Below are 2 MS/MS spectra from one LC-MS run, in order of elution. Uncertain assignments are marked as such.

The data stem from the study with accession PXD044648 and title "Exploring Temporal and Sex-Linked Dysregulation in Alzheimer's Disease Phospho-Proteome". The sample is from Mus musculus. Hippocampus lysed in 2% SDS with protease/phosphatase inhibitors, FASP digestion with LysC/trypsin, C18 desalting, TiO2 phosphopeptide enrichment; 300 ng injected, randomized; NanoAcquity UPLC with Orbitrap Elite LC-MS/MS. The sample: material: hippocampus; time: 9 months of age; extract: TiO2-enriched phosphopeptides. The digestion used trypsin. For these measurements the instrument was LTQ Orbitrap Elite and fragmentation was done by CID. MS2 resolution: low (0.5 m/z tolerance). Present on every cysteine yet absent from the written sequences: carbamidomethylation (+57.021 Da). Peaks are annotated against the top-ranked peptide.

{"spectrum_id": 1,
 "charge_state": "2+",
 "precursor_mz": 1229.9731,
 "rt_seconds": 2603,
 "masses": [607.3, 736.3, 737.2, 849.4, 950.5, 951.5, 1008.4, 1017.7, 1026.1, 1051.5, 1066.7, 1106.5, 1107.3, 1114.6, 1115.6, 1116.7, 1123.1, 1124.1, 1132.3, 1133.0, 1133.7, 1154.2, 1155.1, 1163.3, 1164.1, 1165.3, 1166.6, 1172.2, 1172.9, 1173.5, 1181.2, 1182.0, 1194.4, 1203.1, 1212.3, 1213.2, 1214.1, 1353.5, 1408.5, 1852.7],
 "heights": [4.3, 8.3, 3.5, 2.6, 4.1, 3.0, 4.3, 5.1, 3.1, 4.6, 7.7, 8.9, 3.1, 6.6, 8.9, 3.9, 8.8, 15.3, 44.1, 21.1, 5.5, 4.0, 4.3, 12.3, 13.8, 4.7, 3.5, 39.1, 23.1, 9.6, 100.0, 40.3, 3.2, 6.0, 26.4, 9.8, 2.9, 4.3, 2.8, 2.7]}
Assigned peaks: {"607.3": "y5", "736.3": "y6", "737.2": "y6 iso1", "849.4": "y7", "950.5": "y8", "951.5": "y8 iso1", "1008.4": "b9-H3PO4", "1051.5": "y9", "1066.7": "y19-H3PO4^2+", "1115.6": "y19^2+", "1124.1": "y20-H3PO4^2+", "1164.1": "y20-H2O^2+", "1172.9": "y20^2+", "1181.2": "precursor-H3PO4^2+", "1353.5": "y12", "1408.5": "b12", "1852.7": "b16"}
Best match: NDGVKES[+79.9663]S[+79.9663]ESTNTTIEDEDTK
Posterior probability: 70%
Next best: NDGVKES[+79.9663]SES[+79.9663]TNTTIEDEDTK - 10%

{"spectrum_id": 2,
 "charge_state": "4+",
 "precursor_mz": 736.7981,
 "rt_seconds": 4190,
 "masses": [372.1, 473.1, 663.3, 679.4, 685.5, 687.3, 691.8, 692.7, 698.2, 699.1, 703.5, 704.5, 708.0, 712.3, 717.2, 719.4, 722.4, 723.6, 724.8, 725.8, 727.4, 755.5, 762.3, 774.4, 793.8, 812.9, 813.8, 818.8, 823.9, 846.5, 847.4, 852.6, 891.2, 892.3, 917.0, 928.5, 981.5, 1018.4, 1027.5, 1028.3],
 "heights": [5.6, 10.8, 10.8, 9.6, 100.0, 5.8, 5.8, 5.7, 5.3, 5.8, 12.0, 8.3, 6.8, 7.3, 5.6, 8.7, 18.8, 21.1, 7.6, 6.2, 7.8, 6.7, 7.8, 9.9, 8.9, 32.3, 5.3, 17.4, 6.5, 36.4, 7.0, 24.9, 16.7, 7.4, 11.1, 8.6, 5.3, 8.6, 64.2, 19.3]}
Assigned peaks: {"372.1": "b3-H2O", "473.1": "b4-H2O", "663.3": "b6", "685.5": "y17^3+", "691.8": "y10^2+", "727.4": "y11^2+", "762.3": "b7", "818.8": "y21^3+", "846.5": "y22-H2O^3+", "852.6": "y22^3+", "891.2": "b8", "928.5": "y15^2+", "1027.5": "y17^2+"}
Best match: EFITGDVEPTDAESAWHS[+79.9663]ENEEEDK
Posterior probability: 50%
Next best: EFITGDVEPTDAES[+79.9663]AWHSENEEEDK - 30%; EFITGDVEPT[+79.9663]DAESAWHSENEEEDK - 10%
Organism: Mus musculus